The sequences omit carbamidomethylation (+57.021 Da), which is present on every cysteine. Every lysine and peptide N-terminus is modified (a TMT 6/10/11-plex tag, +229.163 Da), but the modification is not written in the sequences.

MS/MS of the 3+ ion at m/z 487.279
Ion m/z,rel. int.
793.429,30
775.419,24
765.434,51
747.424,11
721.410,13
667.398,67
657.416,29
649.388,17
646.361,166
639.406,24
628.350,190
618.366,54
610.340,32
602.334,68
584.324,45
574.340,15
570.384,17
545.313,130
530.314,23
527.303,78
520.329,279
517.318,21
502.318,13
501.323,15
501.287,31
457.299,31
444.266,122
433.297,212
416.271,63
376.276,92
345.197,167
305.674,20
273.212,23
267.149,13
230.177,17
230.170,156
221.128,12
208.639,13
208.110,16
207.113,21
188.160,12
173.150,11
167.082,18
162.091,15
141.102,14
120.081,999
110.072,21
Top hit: DVTTFFSGK (near certain)
Mods: only the fixed ones
Elemental formula: C62[13C]8H108N12[15N]2O19
Calculated mass: 1458.8124 Da
Explained intensity: 84%
Bonds covered: 8 of 8
Organism: Homo sapiens
Order not fixed by the main ion series: none
Peaks accounted for:
376.276: y1
433.297: y2
520.329: y3
667.398: y4
345.197: b1
444.266: b2
545.313: b3
646.361: b4
793.429: b5
208.639: y2-NH3²⁺
502.318: y3-H2O
649.388: y4-H2O
527.303: b3-H2O
628.350: b4-H2O
775.419: b5-H2O
416.271: a2
517.318: a3
618.366: a4
765.434: a5
120.081: immonium F
230.170: cleaved tag

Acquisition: Biological source: Homo sapiens. Recorded for this sample: run type: fraction series; material: cells; fraction: 7. Digestion enzyme: trypsin. Acquired on Q Exactive HF with HCD.